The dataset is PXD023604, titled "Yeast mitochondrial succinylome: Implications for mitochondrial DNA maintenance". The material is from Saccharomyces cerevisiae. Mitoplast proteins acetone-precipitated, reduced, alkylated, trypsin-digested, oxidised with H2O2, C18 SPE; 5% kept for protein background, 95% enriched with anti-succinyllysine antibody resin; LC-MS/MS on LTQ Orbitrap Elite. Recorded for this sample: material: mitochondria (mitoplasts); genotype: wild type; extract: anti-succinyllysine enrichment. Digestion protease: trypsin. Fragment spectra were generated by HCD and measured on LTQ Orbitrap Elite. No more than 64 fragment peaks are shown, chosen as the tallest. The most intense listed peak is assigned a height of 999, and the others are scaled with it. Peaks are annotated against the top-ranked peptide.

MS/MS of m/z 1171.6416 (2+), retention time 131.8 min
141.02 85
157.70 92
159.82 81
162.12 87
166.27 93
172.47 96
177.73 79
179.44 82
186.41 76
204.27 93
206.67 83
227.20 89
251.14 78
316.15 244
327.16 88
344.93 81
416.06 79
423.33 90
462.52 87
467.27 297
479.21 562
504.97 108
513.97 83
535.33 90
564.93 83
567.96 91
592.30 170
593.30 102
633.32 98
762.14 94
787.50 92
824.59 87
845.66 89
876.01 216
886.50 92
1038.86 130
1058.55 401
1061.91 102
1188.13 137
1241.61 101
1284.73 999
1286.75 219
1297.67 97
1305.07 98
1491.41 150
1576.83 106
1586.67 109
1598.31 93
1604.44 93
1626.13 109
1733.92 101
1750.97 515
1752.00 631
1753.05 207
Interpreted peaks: 1284.73 is y13, 1750.97 is y18, 316.15 is b2 +SK[+100.0160], 479.21 is b3 +Y, 592.30 is b4 +I, 1058.55 is b9
What it could be: {"SK[+100.0160]YIPQAGIPPGVINIVSGFGK": 0.40, "something else": 0.60}
Observed mass: 2341.269 Da